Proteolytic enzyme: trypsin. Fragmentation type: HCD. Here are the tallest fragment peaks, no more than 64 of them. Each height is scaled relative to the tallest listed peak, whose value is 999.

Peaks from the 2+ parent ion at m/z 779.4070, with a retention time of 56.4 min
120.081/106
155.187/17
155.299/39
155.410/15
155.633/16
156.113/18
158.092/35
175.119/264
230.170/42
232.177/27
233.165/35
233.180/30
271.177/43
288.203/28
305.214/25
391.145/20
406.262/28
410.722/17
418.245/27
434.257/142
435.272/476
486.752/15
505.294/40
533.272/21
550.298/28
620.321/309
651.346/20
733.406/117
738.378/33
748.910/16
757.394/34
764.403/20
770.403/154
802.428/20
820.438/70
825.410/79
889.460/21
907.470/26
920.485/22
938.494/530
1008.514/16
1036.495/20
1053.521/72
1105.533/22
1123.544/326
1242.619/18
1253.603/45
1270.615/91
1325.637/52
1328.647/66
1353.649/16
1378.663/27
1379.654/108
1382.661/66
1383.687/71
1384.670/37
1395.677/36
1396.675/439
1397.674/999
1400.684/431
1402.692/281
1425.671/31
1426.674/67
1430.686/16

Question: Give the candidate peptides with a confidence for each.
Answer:
#1 (tmtpro)-EADISSTDFIR (confidence 0.99)

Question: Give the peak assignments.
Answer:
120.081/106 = immonium F
155.187/17 = none
155.299/39 = none
155.410/15 = none
155.633/16 = none
156.113/18 = none
158.092/35 = y1-NH3
175.119/264 = y1
230.170/42 = none
232.177/27 = none
233.165/35 = none
233.180/30 = none
271.177/43 = y2-NH3
288.203/28 = y2
305.214/25 = tag ion
391.145/20 = SSTD internal
406.262/28 = a1
410.722/17 = none
418.245/27 = y3-NH3
434.257/142 = b1
435.272/476 = y3
486.752/15 = none
505.294/40 = b2
533.272/21 = y4-NH3
550.298/28 = y4
620.321/309 = b3
651.346/20 = y5
733.406/117 = b4
738.378/33 = y6
748.910/16 = none
757.394/34 = none
764.403/20 = none
770.403/154 = precursor-H2O++
802.428/20 = b5-H2O
820.438/70 = b5
825.410/79 = y7
889.460/21 = b6-H2O
907.470/26 = b6
920.485/22 = y8-H2O
938.494/530 = y8
1008.514/16 = b7
1036.495/20 = y9-NH3
1053.521/72 = y9
1105.533/22 = b8-H2O
1123.544/326 = b8
1242.619/18 = a9
1253.603/45 = none
1270.615/91 = b9
1325.637/52 = none
1328.647/66 = none
1353.649/16 = none
1378.663/27 = none
1379.654/108 = none
1382.661/66 = none
1383.687/71 = b10
1384.670/37 = none
1395.677/36 = none
1396.675/439 = none
1397.674/999 = none
1400.684/431 = none
1402.692/281 = none
1425.671/31 = none
1426.674/67 = none
1430.686/16 = none